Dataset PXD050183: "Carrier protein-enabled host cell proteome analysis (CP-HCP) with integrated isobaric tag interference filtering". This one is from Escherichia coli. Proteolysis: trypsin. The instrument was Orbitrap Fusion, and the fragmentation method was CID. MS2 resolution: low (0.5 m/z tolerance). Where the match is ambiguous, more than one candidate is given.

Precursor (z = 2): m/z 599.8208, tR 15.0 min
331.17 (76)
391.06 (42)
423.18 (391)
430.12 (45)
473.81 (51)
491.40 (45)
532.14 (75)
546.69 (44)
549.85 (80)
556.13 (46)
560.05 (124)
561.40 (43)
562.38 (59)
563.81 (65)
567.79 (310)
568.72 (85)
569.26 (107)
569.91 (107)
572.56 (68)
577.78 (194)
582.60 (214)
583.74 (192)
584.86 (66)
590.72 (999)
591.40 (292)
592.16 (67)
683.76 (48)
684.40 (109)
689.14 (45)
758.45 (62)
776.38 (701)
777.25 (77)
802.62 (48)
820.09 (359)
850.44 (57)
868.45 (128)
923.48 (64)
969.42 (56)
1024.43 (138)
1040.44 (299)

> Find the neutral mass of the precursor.
With 1.00728 as the proton mass, (m/z − 1.00728) × 2 = 1197.627 Da.

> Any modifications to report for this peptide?
Yes. Modification entry: a TMT 6/10/11-plex tag on the N-terminus.

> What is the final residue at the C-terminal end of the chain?
Arginine, i.e. R.

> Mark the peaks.
b1 = 331.17, y3 = 423.18, precursor-18(2+) = 590.72, b6-18 = 758.45, b6 = 776.38, b6 13C = 777.25, y8-18 = 850.44, y8 = 868.45, b7 = 923.48, b8 = 1024.43

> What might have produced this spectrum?
- [+229.1629]-TTGATDFTR [98%]

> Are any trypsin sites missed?
Missed cleavages: none.